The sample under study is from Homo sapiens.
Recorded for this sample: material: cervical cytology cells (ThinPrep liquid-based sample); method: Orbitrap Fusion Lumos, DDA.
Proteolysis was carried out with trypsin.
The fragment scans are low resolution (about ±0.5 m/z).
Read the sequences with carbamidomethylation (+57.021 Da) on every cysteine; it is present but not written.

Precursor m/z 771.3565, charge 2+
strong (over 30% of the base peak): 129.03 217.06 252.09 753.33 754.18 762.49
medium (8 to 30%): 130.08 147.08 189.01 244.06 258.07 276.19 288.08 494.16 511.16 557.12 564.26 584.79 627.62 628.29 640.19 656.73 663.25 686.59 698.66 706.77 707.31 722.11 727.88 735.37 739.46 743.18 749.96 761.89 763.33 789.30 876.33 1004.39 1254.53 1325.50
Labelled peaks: y1 +K 147.08; y2 +E 276.19; y6 789.30; y7 +S 876.33; y8 +Q 1004.39; y10 +SY 1254.53; y10^2+ 628.29; y11 +A 1325.50; y11^2+ 663.25; y12^2+ +E 727.88; b2 +SE 217.06; b3 +A 288.08; b7 753.33; y1-18 129.03; y2-18 258.07; a2 189.01; parent-18^2+ 762.49
Candidates, best first:
- SEASYQSERVEEK, 99%
Modified residues: none; Theoretical neutral mass: 1540.7005 Da; Error: -1.4 ppm; Intensity explained: 50%; Cleavages seen: 8 of 12; Protein: LIM domain only protein 7 (LMO7, Q8WWI1); Residues: 822-834; Protein's organism: Homo sapiens; Observed mass: 1540.698 Da; Termini: one end was not made by the enzyme; Order not fixed by the main ion series: S4-Y5, E8-E11